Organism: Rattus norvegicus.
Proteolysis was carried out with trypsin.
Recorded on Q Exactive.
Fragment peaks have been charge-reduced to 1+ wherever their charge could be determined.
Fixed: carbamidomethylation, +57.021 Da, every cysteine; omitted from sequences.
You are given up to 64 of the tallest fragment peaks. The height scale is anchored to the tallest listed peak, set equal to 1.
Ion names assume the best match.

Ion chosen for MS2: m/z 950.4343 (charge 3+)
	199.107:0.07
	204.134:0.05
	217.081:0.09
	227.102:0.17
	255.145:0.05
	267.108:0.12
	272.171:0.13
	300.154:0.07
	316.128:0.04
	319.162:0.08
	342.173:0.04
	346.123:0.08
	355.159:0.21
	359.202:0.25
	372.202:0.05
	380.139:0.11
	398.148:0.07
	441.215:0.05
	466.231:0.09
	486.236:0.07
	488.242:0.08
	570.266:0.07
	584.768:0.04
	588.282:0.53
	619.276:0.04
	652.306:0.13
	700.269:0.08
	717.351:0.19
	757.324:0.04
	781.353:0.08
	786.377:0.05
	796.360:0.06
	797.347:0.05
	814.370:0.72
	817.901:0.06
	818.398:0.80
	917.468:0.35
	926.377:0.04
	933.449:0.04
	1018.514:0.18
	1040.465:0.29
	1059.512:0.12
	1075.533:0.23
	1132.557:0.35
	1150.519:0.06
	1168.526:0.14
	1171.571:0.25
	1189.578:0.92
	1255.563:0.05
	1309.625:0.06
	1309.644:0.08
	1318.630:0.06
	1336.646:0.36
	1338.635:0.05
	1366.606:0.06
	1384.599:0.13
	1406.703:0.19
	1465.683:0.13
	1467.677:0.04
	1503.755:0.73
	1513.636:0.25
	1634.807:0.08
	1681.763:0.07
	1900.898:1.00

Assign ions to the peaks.
y2+ 272.171, y3+ 359.202, y4+ 488.242, y6+ 717.351, y7+ 818.398, y8+ 917.468, y9+ 1018.514, y10+ 1075.533, y11+ 1132.557, y12+ 1189.578, y13+ 1336.646, y14+ 1465.683, y16+ 1681.763, b3+ 372.202, b5+ 588.282, b7+ 814.370, b9+ 1040.465, b10+ 1168.526, b10++ 584.768, b11+ 1255.563, b12+ 1384.599, b13+ 1513.636, b13++ 757.324, y2-NH3+ 255.145, y3-NH3+ 342.173, y12-H2O+ 1171.571, y13-H2O+ 1318.630, b5-H2O+ 570.266, b7-H2O+ 796.360, b7-NH3+ 797.347, b10-H2O+ 1150.519, b11-H2O++ 619.276, a7+ 786.377, internal EP-CO 199.107, internal SE 217.081, internal EP 227.102, internal SEE 346.123, internal PEQ 355.159

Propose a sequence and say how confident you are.
KGWSEPEPEQSEEFGGGTVTQTESPR
Probability: 99%

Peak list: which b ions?
b3, b5, b7, b9, b10, b11, b12 and b13.